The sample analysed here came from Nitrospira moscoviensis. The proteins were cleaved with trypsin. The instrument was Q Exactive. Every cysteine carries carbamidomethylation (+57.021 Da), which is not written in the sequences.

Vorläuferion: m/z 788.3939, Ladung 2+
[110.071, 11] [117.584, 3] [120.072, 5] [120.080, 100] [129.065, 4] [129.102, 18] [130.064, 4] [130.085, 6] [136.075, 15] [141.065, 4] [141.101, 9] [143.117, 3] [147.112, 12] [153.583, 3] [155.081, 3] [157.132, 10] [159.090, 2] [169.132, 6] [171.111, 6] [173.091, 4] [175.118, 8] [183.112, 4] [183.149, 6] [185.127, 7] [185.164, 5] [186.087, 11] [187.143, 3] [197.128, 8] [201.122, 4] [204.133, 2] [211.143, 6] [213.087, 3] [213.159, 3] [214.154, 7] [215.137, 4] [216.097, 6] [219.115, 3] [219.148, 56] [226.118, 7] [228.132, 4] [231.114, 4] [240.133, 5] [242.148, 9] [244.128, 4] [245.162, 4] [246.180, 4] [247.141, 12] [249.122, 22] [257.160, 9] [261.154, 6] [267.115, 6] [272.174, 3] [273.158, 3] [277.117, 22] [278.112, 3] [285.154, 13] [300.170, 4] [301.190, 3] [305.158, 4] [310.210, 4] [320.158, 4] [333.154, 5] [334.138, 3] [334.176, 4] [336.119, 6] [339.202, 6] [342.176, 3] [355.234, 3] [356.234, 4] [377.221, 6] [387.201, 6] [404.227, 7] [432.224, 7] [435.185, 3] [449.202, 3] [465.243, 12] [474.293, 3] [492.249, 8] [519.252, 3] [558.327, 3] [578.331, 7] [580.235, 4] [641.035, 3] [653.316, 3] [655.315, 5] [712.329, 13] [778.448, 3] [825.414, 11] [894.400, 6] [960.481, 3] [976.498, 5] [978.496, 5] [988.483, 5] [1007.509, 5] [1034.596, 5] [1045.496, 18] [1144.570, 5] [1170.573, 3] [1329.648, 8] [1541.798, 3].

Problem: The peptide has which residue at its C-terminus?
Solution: The residue is lysine (K).

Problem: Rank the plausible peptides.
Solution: FVGGAVGYLGYDMVK
How sure: 99%

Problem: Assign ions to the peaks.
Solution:
mz,ion
120.080,F immonium
219.148,a2+
1045.496,y9+
129.102,y1-H2O+
136.075,Y immonium
285.154,int(VGGA)
712.329,y6+
247.141,b2+
147.112,y1+
186.087,int(GGA)
825.414,y7+
492.249,y4+
1329.648,y13+
432.224,b5+
404.227,a5+
130.085,y1-NH3+
377.221,y3+
336.119,int(GYD)
988.483,y8+
1144.570,y10+
655.315,y5+
334.176,int(GYL)
228.132,int(GAV)
246.180,y2+
320.158,int(VGY)
449.202,int(LGYD)
Probably co-isolated: FEMYNDTVLGFNK, 2+, precursor 789.37. Ions: y2+ 261.154, b2+ 277.117, y4+ 465.243, y5+ 578.331, y7+ 778.448, y9+ 1007.509, y10+ 1170.573